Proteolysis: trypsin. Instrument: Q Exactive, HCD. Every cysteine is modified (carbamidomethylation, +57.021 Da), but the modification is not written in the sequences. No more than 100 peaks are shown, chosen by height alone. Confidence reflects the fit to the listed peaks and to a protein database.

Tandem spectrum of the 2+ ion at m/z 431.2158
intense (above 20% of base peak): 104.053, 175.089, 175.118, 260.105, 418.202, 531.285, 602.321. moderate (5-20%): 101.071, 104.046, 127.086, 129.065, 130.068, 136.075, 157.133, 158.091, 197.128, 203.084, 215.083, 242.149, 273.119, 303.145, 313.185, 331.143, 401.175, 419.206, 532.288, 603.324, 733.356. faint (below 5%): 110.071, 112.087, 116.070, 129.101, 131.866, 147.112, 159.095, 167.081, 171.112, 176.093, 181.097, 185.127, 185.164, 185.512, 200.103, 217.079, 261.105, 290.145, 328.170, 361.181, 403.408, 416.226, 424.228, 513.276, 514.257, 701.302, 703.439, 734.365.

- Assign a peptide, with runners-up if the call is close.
  GAMALGADR (confident, 99%)

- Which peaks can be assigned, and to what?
  m/z 101.071: a2
m/z 104.053: imm M
m/z 112.087: imm R-NH3
m/z 129.065: b2
m/z 157.133: int. AL-CO
m/z 158.091: y1-NH3
m/z 159.095: y1-NH3+i
m/z 171.112: int. LG
m/z 175.089: int. AM-CO
m/z 175.118: y1
m/z 176.093: int. AM-CO+i
m/z 185.127: int. AL
m/z 203.084: int. AM
m/z 242.149: int. ALG
m/z 260.105: b3
m/z 273.119: y2-NH3
m/z 290.145: y2
m/z 303.145: a4
m/z 313.185: int. ALGA
m/z 331.143: b4
m/z 361.181: y3
m/z 401.175: y4-NH3
m/z 418.202: y4
m/z 419.206: y4+i
m/z 513.276: y5-H2O
m/z 514.257: y5-NH3
m/z 531.285: y5
m/z 532.288: y5+i
m/z 602.321: y6
m/z 603.324: y6+i
m/z 733.356: y7
m/z 734.365: y7+i

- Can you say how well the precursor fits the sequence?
  Theoretical m/z = 431.2160, thus error = -0.5 ppm.

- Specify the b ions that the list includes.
  b2, b3 and b4.

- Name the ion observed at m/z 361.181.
  For m/z 361.181, the assignment is y3: the last 3 residues (ADR), charge 1+.